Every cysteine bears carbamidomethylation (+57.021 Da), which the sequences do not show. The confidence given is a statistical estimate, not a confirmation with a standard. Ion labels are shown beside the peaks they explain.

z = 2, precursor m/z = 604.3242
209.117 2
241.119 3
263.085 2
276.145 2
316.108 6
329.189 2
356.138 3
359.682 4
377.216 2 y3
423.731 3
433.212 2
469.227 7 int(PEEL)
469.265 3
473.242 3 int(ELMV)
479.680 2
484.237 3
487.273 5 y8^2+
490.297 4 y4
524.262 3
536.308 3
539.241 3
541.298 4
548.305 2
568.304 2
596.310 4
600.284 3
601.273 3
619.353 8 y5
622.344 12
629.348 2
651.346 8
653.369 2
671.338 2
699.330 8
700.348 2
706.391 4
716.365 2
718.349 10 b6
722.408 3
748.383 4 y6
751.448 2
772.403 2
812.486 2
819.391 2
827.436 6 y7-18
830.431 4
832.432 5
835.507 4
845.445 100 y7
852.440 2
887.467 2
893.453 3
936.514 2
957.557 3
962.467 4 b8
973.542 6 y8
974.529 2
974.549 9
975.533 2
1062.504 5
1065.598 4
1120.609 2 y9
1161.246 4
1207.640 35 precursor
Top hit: SFKPEELMVK
P(correct): 0.99
Elemental formula: C55H90N12O16S; Calculated monoisotopic mass: 1206.6318 Da; Explained intensity: 54%; Backbone bonds with an ion: 8 of 9; Peptide ends: one end was not made by the enzyme; Residues the ladder does not order: V9-K10

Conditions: This sample is of Homo sapiens origin. Protein digestion was performed with trypsin. Run on timsTOF Pro. The software merged each recognised isotope cluster into one peak at charge 1.